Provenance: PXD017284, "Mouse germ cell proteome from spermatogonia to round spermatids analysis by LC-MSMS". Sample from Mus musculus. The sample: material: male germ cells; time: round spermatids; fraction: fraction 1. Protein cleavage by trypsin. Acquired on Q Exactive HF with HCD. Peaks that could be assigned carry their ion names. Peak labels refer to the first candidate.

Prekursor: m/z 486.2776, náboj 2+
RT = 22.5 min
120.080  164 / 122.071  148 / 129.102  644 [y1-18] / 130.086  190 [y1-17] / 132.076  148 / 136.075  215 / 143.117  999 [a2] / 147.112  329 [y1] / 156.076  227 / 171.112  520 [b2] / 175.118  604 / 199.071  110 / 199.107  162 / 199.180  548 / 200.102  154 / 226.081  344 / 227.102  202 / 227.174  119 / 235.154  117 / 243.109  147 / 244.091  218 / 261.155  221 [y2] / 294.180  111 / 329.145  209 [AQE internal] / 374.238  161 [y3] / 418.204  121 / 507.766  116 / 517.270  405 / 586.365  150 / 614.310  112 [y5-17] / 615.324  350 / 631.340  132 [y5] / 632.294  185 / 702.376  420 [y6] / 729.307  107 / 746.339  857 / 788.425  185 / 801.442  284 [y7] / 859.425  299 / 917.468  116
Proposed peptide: AVVAQELNK - confident, 99%
Formula: C42H74N12O14
Monoisotopic mass: 970.5447 Da
Matched intensity: 39%
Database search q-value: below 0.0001
Protein: Sorting nexin-19 (Snx19, Q6P4T1)
Probably co-isolated: ILNDVQDR [z=2] - 175.118 (y1), 227.174 (b2), 418.204 (y3), 517.270 (y4), 632.294 (y5), 746.339 (y6), 859.425 (y7)